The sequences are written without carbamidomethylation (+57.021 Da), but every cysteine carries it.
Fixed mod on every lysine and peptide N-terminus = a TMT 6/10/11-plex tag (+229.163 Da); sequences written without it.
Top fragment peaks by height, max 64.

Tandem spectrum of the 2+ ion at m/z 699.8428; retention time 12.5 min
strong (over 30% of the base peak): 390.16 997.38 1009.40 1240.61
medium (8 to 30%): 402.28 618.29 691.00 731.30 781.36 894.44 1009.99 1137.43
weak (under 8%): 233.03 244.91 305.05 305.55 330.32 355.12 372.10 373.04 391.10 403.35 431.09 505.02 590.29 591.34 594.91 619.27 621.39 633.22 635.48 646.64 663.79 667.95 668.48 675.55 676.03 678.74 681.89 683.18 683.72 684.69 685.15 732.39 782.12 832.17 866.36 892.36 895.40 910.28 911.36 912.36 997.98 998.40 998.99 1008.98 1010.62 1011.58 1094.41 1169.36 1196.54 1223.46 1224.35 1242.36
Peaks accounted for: 372.10 -> y3-H2O; 390.16 -> y3; 402.28 -> b2; 403.35 -> b2 isotope; 590.29 -> a4; 618.29 -> b4; 619.27 -> b4 isotope; 691.00 -> prec-H2O(2+); 731.30 -> b5; 732.39 -> b5 isotope; 781.36 -> y6; 866.36 -> a6; 892.36 -> y7-H2O; 894.44 -> b6; 895.40 -> b6 isotope; 910.28 -> y7; 997.38 -> y8; 1009.40 -> b7; 1094.41 -> y9-H2O; 1137.43 -> b8; 1196.54 -> a9
Candidate peptides:
1) GDSELYDQSR | firm
Formula: C55[13C]4H92N15[15N]O23; Calculated mass: 1397.6626 Da; Precursor error: +6.1 ppm; Bonds covered: 7 of 9

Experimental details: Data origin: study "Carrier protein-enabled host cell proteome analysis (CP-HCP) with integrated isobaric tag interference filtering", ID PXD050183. Biological source: Escherichia coli. Conditions of this sample: strain: DH5-alpha; material: cell lysate digest; medium: LB broth. Digestion: trypsin. Spectra were recorded on Orbitrap Fusion using CID fragmentation. Fragment tolerance: 0.5 m/z.